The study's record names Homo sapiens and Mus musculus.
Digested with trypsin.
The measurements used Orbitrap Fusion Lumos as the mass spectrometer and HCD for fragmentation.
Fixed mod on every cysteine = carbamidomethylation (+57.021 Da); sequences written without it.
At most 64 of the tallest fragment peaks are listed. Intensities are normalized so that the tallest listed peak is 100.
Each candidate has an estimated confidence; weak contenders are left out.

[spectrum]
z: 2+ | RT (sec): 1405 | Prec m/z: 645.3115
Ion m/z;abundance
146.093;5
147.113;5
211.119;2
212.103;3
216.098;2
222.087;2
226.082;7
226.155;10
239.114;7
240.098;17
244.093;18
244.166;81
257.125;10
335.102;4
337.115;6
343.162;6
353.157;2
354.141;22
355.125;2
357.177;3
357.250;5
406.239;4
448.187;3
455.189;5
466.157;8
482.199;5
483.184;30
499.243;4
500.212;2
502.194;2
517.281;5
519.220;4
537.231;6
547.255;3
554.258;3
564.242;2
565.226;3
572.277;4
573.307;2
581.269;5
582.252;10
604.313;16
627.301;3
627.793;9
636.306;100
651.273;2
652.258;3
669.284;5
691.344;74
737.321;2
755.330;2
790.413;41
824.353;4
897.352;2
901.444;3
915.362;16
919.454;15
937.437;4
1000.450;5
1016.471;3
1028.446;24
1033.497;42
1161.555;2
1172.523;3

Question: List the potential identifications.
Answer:
1) QQNEVSSCIPK - secure

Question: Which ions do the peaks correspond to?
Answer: {"y1": 147.113, "internal NE-28": 216.098, "internal NE-18": 226.082, "y2-18": 226.155, "b2-18": 239.114, "b2-17": 240.098, "internal NE": 244.093, "y2": 244.166, "b2": 257.125, "internal SSC": 335.102, "internal NEV": 343.162, "b3-18": 353.157, "b3-17": 354.141, "y3": 357.250, "internal SSCI": 448.187, "b4-18": 482.199, "b4-17": 483.184, "b4": 500.212, "y4": 517.281, "y10-18^2": 572.277, "b5-18": 581.269, "b5-17": 582.252, "y5": 604.313, "precursor-18^2": 636.306, "b6-17": 669.284, "y6": 691.344, "b7-18": 755.330, "y7": 790.413, "y8-18": 901.444, "b8-18": 915.362, "y8": 919.454, "y9-17": 1016.471, "b9-18": 1028.446, "y9": 1033.497, "y10": 1161.555}

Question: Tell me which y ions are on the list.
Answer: y1, y2, y3, y4, y5, y6, y7, y8, y9 and y10.

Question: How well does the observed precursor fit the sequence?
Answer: The theoretical m/z is 645.3114, which gives an error of +0.2 ppm.